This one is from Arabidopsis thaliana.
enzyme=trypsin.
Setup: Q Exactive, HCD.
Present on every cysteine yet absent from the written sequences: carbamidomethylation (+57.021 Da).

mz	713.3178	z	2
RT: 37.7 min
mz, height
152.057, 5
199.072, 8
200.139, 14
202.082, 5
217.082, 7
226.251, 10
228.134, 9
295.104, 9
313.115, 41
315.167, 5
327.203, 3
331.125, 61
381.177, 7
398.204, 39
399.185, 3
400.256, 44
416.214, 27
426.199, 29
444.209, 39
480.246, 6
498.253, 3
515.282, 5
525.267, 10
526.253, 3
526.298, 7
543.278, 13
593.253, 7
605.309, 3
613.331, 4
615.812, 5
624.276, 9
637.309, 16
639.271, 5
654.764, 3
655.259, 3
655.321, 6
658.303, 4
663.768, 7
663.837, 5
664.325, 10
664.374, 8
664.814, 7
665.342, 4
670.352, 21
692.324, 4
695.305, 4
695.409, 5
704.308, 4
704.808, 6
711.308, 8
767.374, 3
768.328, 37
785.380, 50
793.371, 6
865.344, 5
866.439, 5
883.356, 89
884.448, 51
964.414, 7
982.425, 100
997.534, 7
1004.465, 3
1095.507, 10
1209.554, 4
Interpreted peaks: 400.256 (y4), 624.276 (y6 +GS(ph)), 711.308 (y7 +S), 768.328 (y8 +G), 883.356 (y9 +D), 982.425 (y10 +V), 1095.507 (y11 +I), 1209.554 (y12 +N), 217.082 (b2 +ES), 331.125 (b3 +N), 444.209 (b4 +I), 543.278 (b5 +V), 658.303 (b6 +D), 526.298 (y6-H3PO4), 613.331 (y7-H3PO4), 670.352 (y8-H3PO4), 785.380 (y9-H3PO4), 865.344 (y9-H2O), 884.448 (y10-H3PO4), 964.414 (y10-H2O), 997.534 (y11-H3PO4), 199.072 (b2-H2O), 313.115 (b3-H2O), 426.199 (b4-H2O), 525.267 (b5-H2O), 526.253 (b5-NH3), 416.214 (a4), 515.282 (a5), 664.325 (parent-H3PO4++), 704.308 (parent-H2O++), 704.808 (parent-NH3++), 200.139 (int NI-CO), 202.082 (int SN), 228.134 (int NI), 315.167 (int SNI), 327.203 (int NIV)
Sequence: ESNIVDGSGS(ph)PGVK (99%)
Modified residues: phosphorylation on S10; Chemical formula: C55H93N16O26P; Calculated mass: 1424.6185 Da; Precursor mass error: +1.8 ppm; Residues whose order the peaks leave open: E1-S2, G9-S10, P11-K14